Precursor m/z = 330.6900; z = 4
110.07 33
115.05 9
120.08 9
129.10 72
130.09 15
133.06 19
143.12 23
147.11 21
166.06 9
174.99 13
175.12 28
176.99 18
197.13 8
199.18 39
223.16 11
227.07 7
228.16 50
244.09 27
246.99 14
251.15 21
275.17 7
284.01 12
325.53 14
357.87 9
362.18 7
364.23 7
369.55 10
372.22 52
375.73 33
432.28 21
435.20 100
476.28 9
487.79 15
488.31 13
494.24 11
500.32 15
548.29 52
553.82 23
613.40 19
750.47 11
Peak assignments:
ion	m/z
y1 +K	147.11
y3 +GA	275.17
y4 +P	372.22
y5 +K	500.32
y6 +I	613.40
y7 +H	750.47
y7++	375.73
y8++ +I	432.28
y10++ +DQ	553.82
y10+++	369.55
b2 +GG	115.05
y1-H2O	129.10
y1-NH3	130.09
y9-NH3++	487.79
int(IHI)	364.23
int(DQIH)	494.24
imm(H)	110.07
Suggested sequence: GGVDQIHIKPGAK (0.99)
Modifications: none
Formula: C58H98N18O17
Monoisotopic mass: 1318.7357 Da
Precursor error: -3.7 ppm
Explained intensity: 42%
Protein's organism: Homo sapiens
Precursor neutral mass: 1318.731 Da
Residues whose order the peaks leave open: D4-Q5, G11-A12

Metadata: Sample from Homo sapiens. Ions fragmented via HCD.